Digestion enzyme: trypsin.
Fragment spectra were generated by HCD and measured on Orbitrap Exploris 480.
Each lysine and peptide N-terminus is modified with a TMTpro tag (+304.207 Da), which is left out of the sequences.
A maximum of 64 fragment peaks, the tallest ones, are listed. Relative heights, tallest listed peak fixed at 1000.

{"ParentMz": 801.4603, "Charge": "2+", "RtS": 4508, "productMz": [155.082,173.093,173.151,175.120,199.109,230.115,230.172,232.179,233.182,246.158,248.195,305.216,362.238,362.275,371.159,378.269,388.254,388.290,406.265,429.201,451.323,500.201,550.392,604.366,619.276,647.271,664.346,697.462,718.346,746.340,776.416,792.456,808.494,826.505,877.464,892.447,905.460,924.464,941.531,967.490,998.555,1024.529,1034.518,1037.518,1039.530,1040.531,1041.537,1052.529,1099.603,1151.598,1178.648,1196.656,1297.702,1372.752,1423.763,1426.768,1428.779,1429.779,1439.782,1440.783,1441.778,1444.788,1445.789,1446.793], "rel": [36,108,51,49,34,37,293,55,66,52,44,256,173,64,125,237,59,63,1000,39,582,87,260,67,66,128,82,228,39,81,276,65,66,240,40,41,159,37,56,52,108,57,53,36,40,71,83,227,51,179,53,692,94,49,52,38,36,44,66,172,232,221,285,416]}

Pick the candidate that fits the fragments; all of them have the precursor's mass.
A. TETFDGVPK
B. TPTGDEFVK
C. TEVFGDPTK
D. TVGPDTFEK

TPTGDEFVK, labeled B. The counts of b and y ions that match are 4 for A, 14 for B, 4 for C and 4 for D.

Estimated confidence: 99%
Annotated peaks: 199.109 [PT internal]; 305.216 [tag ion]; 371.159 [PTGD internal]; 378.269 [a1]; 406.265 [b1]; 451.323 [y1]; 500.201 [PTGDE internal]; 550.392 [y2]; 604.366 [b3]; 647.271 [PTGDEF internal]; 697.462 [y3]; 776.416 [b5]; 792.456 [p-H2O^2]; 808.494 [y4-H2O]; 826.505 [y4]; 877.464 [a6]; 905.460 [b6]; 941.531 [y5]; 998.555 [y6]; 1024.529 [a7]; 1034.518 [b7-H2O]; 1052.529 [b7]; 1099.603 [y7]; 1151.598 [b8]; 1178.648 [y8-H2O]; 1196.656 [y8]